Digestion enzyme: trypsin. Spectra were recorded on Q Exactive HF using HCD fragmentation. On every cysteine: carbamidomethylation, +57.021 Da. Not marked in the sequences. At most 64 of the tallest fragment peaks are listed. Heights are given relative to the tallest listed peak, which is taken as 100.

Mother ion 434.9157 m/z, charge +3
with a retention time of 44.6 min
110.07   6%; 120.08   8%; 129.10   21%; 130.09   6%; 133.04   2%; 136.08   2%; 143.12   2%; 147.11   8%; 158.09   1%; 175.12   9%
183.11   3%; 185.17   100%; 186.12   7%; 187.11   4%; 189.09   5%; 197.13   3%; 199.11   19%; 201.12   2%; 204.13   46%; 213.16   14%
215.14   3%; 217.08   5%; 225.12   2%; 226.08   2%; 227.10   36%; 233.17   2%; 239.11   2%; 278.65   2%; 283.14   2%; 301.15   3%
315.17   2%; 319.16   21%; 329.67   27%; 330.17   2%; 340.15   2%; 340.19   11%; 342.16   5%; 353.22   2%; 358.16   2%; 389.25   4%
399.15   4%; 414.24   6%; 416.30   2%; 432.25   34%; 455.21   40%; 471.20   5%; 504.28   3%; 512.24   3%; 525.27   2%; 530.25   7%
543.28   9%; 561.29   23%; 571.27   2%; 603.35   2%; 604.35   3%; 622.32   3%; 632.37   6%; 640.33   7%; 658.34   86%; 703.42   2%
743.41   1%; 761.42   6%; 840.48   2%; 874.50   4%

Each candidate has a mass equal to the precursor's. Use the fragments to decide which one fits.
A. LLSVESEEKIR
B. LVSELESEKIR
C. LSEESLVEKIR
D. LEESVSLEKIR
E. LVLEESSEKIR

B
How many b and y ions match? 3 for A, 6 for B, 4 for C, 2 for D and 4 for E.

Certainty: 99%
What each peak is:
158.09,y1-NH3
175.12,y1
185.17,a2
213.16,b2
330.17,internal SEL
416.30,y3
632.37,y5
743.41,y6-H2O
761.42,y6
874.50,y7